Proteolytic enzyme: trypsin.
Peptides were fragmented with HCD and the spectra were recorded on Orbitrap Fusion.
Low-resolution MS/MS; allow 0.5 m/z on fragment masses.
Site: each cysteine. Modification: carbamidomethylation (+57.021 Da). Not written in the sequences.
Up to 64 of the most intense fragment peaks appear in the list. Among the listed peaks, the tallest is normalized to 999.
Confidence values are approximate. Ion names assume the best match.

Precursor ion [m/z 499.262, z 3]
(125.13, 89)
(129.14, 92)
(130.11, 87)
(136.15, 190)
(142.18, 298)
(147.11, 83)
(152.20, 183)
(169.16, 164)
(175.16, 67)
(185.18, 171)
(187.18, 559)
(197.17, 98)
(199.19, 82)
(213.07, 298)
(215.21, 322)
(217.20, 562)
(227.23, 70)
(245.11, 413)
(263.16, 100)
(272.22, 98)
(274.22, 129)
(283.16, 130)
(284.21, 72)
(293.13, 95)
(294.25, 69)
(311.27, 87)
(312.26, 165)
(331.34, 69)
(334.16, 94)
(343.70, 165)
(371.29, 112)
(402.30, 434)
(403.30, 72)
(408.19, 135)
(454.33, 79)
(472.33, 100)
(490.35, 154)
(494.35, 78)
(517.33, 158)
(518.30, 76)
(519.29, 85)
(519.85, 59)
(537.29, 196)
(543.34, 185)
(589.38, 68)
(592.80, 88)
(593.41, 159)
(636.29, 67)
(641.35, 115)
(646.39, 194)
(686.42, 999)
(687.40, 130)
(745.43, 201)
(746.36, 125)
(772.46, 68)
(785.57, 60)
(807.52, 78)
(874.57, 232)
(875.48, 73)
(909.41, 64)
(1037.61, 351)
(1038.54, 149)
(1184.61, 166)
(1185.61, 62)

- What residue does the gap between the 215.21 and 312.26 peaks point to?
  The observed gap, 97.05, agrees with the residue mass of proline (P), 97.05.

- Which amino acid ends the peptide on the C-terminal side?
  K = lysine.

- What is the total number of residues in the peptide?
  12 amino acid residues.

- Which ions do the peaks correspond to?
  187.18 [a(2)]; 402.30 [y(3)]; 1037.61 [y(8)]; 215.21 [b(2)]; 874.57 [y(7)]; 745.43 [y(6)]; 646.39 [y(5)]; 136.15 [Imm-Y]; 152.20 [y(2)++]; 1184.61 [y(9)]; 312.26 [b(3)]; 517.33 [y(4)]; 490.35 [b(8)++]; 1038.54 [y(8) isotope]; 746.36 [y(6) isotope]; 641.35 [y(10)++]; 197.17 [b(2)-H2O]; 129.14 [y(1)-H2O]; 592.80 [y(9)++]; 519.29 [y(8)++]; 147.11 [y(1)]; 875.48 [y(7) isotope]; 403.30 [y(3) isotope]; 1185.61 [y(9) isotope]

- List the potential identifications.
  1. LTPFYEVEDVRK (prob. 99%)

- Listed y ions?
  y1, y2, y3, y4, y5, y6, y7, y8, y9 and y10.